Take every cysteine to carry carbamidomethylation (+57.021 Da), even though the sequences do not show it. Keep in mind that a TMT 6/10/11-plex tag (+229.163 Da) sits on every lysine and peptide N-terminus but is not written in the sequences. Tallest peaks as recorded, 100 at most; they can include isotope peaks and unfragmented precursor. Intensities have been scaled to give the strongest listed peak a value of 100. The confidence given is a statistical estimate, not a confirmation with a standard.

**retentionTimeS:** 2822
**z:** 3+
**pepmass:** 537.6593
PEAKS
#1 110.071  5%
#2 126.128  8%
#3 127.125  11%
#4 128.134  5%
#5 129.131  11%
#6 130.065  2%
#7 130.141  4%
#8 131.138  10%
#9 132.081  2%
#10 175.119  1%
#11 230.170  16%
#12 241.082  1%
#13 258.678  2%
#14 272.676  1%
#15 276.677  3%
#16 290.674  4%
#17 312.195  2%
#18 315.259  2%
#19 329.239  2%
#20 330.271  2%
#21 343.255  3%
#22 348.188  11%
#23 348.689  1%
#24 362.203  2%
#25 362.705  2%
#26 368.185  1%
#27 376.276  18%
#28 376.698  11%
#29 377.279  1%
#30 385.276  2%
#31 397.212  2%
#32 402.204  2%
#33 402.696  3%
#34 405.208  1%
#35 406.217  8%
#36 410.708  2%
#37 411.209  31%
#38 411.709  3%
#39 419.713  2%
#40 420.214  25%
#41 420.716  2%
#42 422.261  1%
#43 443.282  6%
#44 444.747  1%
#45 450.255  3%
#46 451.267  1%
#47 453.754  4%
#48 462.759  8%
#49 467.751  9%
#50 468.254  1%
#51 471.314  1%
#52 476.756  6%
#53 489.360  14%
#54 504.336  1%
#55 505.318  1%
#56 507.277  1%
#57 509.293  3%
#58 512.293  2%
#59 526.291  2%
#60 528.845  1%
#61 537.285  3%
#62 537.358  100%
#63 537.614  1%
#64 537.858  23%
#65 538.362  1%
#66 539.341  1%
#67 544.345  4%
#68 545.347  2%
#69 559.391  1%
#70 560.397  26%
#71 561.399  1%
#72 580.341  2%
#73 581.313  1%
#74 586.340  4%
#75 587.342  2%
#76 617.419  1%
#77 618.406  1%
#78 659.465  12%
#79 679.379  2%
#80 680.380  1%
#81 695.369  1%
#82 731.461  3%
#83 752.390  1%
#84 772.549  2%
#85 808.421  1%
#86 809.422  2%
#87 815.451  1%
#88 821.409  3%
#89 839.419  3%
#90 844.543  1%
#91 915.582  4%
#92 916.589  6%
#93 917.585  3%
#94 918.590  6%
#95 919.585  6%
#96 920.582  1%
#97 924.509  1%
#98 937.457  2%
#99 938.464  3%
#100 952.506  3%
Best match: VNHDGSLVALK
Assignment confidence: 99%
Elemental formula: C66[13C]8H125N17[15N]2O20
Mass error: +0.2 ppm
Share of listed intensity explained: 51%
Backbone bonds with an ion: 10 of 10
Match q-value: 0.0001
Protein match: Cadherin-13 (CDH13, A0ABI7WFR5)
Residues: 79-89
Peaks accounted for:
immonium H: 110.07
tag reporter: 126.13
tag reporter: 127.13
tag reporter: 128.13
tag reporter: 129.13
tag reporter: 130.14
tag reporter: 131.14
whole tag: 230.17
b3++: 290.67
b1: 329.24
b4++: 348.19
b4++ isotope: 348.69
b5-NH3++: 368.19
y1: 376.28
b5++: 376.70
y1 isotope: 377.28
b6-H2O++: 411.21
b6-H2O++ isotope: 411.71
b6++: 420.21
b6++ isotope: 420.72
b2: 443.28
b7-H2O++: 467.75
b7-H2O++ isotope: 468.25
b7++: 476.76
y2: 489.36
b8++: 526.29
y3: 560.40
y3 isotope: 561.40
b3: 580.34
y4: 659.47
b4: 695.37
b5: 752.39
y5: 772.55
b6-H2O: 821.41
b6: 839.42
a7: 924.51
b7: 952.51

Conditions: The material is from Felis catus. The sample: material: kidney medulla. Peptides were produced with trypsin as the protease. Acquired on Orbitrap Fusion Lumos.